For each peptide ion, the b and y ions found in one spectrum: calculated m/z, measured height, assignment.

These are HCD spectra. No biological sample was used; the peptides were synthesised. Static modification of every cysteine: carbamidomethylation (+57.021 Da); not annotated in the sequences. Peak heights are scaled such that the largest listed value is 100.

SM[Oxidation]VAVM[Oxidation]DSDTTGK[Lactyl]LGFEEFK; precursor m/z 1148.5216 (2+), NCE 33
147.113: 42 [y1]
235.075: 100 [b2]
294.181: 35 [y2]
334.143: 67 [b3]
405.180: 40 [b4]
756.356: 38 [y6]
1126.578: 26 [y9]

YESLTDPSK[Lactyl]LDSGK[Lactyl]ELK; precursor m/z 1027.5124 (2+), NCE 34
147.113: 8 [y1]
260.197: 8 [y2]
293.113: 50 [b2]
380.145: 38 [b3]
389.239: 6 [y3]
589.356: 8 [y4]
594.277: 2 [b5]
646.377: 13 [y5]
673.364: 12 [y11 2+]
709.304: 3 [b6]
733.338: 2 [b13 2+]
733.409: 43 [y6]
848.436: 31 [y7]
961.520: 27 [y8]
1161.636: 13 [y9]
1248.668: 14 [y10]
1345.721: 100 [y11]
1460.748: 20 [y12]
1561.796: 15 [y13]
1674.880: 2 [y14]
1761.912: 2 [y15]

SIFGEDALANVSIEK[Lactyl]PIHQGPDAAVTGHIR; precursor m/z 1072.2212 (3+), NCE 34
175.119: 48 [y1]
201.123: 41 [b2]
288.203: 10 [y2]
482.283: 13 [y4]
583.331: 27 [y5]
679.850: 16 [y13 2+]
682.399: 9 [y6]
720.320: 7 [b7]
753.437: 15 [y7]
784.918: 22 [y15 2+]
824.474: 84 [y8]
884.976: 20 [y16 2+]
949.498: 7 [y17 2+]
1036.553: 34 [y10]
1049.556: 10 [y19 2+]
1093.575: 100 [y11]
1156.111: 10 [y21 2+]
1191.630: 13 [y22 2+]
1204.584: 31 [b12]
1221.633: 36 [y12]
1358.692: 42 [y13]
1568.829: 76 [y15]
1768.945: 8 [y16]

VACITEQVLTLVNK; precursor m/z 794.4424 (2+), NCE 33
147.113: 15 [y1]
171.113: 19 [b2]
261.156: 56 [y2]
331.143: 100 [b3]
360.224: 30 [y3]
444.228: 6 [b4]
473.308: 29 [y4]
545.275: 4 [b5]
574.356: 41 [y5]
674.318: 4 [b6]
687.440: 36 [y6]
786.508: 20 [y7]
802.376: 8 [b7]
901.445: 6 [b8]
914.567: 20 [y8]
1014.529: 3 [b9]
1043.609: 29 [y9]
1144.657: 90 [y10]
1257.741: 24 [y11]
1417.772: 6 [y12]

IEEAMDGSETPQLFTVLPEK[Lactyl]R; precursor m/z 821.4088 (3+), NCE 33
175.119: 100 [y1]
243.134: 16 [b2]
375.235: 10 [y2]
601.330: 32 [y4]
700.401: 9 [y11 2+]
714.414: 15 [y5]
813.483: 11 [y6]
914.531: 14 [y7]
1061.599: 11 [y8]

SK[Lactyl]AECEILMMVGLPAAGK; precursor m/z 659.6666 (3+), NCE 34
147.113: 31 [y1]
204.134: 14 [y2]
275.171: 17 [y3]
359.193: 21 [b3]
443.261: 100 [y5]
613.367: 79 [y7]
712.435: 49 [y8]
843.476: 24 [y9]
974.516: 28 [y10]

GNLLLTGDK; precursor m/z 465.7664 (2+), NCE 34
147.113: 37 [y1]
172.072: 92 [b2]
262.140: 19 [y2]
285.156: 31 [b3]
319.161: 44 [y3]
398.240: 3 [b4]
420.209: 81 [y4]
533.293: 100 [y5]
646.377: 71 [y6]
759.461: 27 [y7]

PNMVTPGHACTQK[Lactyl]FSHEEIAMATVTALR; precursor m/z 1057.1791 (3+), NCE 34
175.119: 25 [y1]
212.103: 100 [b2]
288.203: 10 [y2]
343.143: 92 [b3]
442.212: 29 [b4]
460.288: 11 [y4]
467.263: 3 [y9 2+]
543.260: 11 [b5]
559.356: 7 [y5]
660.404: 13 [y6]
721.377: 8 [y13 2+]
731.441: 20 [y7]
834.393: 6 [b8]
862.482: 28 [y8]
933.519: 52 [y9]
938.485: 5 [y16 2+]
1046.603: 28 [y10]
1053.038: 5 [y18 2+]
1175.645: 35 [y11]
1265.613: 18 [y22 2+]
1304.688: 36 [y12]
1441.747: 23 [y13]
1528.779: 26 [y14]
1675.847: 18 [y15]
1875.963: 9 [y16]

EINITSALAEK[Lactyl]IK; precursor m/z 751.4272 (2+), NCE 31
147.113: 46 [y1]
243.134: 29 [b2]
260.197: 14 [y2]
357.177: 70 [b3]
460.313: 19 [y3]
470.261: 7 [b4]
516.800: 3 [y9 2+]
571.309: 6 [b5]
573.342: 2 [y10 2+]
589.356: 19 [y4]
660.393: 30 [y5]
773.477: 28 [y6]
842.462: 2 [b8]
844.514: 30 [y7]
931.546: 54 [y8]
1032.594: 100 [y9]
1145.678: 18 [y10]
1259.721: 18 [y11]

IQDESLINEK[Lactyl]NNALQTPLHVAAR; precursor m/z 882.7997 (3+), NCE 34
175.119: 17 [y1]
242.150: 37 [b2]
246.156: 9 [y2]
277.164: 5 [y5 2+]
317.193: 35 [y3]
357.177: 21 [b3]
382.232: 7 [y7 2+]
416.262: 26 [y4]
432.756: 3 [y8 2+]
486.219: 5 [b4]
553.320: 26 [y5]
553.327: 26 [y10 2+]
573.251: 10 [b5]
645.867: 2 [y12 2+]
666.405: 5 [y6]
686.336: 9 [b6]
702.889: 4 [y13 2+]
763.457: 100 [y7]
799.420: 3 [b7]
802.947: 8 [y14 2+]
864.505: 54 [y8]
867.468: 3 [y15 2+]
924.490: 20 [y16 2+]
981.032: 9 [y17 2+]
992.564: 60 [y9]
1037.574: 2 [y18 2+]
1042.505: 3 [b9]
1081.090: 6 [y19 2+]
1105.648: 46 [y10]
1145.611: 2 [y20 2+]
1176.685: 21 [y11]
1203.125: 10 [y21 2+]
1290.728: 15 [y12]
1404.771: 23 [y13]
1604.887: 10 [y14]
1733.929: 3 [y15]
1847.972: 7 [y16]
1961.056: 1 [y17]

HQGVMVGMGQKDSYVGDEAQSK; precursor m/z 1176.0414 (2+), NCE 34
234.145: 24 [y2]
266.125: 100 [b2]
323.146: 19 [b3]
422.215: 65 [b4]
433.241: 37 [y4]
553.255: 41 [b5]
562.283: 33 [y5]
652.324: 29 [b6]
734.332: 53 [y7]
996.463: 22 [y9]
1083.495: 23 [y10]

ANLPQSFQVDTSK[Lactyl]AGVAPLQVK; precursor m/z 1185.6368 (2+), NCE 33
147.113: 6 [y1]
186.087: 39 [b2]
246.181: 10 [y2]
299.171: 11 [b3]
374.240: 17 [y3]
487.324: 12 [y4]
524.283: 2 [b5]
584.377: 100 [y5]
611.315: 3 [b6]
655.414: 57 [y6]
754.482: 4 [y7]
758.383: 5 [b7]
811.504: 24 [y8]
882.541: 20 [y9]
886.442: 3 [b8]
985.510: 4 [b9]
1082.657: 6 [y10]
1169.689: 8 [y11]
1270.737: 10 [y12]
1385.763: 20 [y13]
1484.832: 8 [y14]
1612.891: 6 [y15]
1759.959: 3 [y16]
1846.991: 2 [y17]

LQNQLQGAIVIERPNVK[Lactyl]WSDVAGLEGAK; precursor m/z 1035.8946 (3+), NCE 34
147.113: 29 [y1]
218.150: 11 [y2]
242.150: 100 [b2]
275.171: 60 [y3]
356.193: 61 [b3]
404.214: 33 [y4]
484.251: 40 [b4]
517.298: 15 [y5]
574.320: 49 [y6]
597.336: 16 [b5]
645.357: 41 [y7]
725.394: 7 [b6]
744.425: 37 [y8]
946.484: 20 [y10]
964.497: 11 [y17 2+]
1021.039: 10 [y18 2+]
1070.573: 19 [y19 2+]
1132.563: 19 [y11]
1191.145: 32 [y22 2+]
1255.174: 22 [y23 2+]
1295.193: 12 [b23 2+]

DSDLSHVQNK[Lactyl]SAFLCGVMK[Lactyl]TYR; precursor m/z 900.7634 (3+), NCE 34
175.119: 26 [y1]
203.066: 5 [b2]
318.093: 9 [b3]
338.182: 17 [y2]
385.697: 3 [y5 2+]
431.177: 3 [b4]
439.230: 26 [y3]
598.781: 26 [b10 2+]
639.346: 30 [y4]
642.297: 8 [b11 2+]
655.268: 14 [b6]
677.815: 6 [b12 2+]
751.350: 4 [b13 2+]
754.337: 23 [b7]
770.387: 65 [y5]
869.455: 22 [y6]
882.395: 25 [b8]
926.476: 100 [y7]
996.438: 19 [b9]
1196.554: 19 [b10]
1283.586: 9 [b11]
1354.623: 21 [b12]
1501.692: 19 [b13]
1614.776: 6 [b14]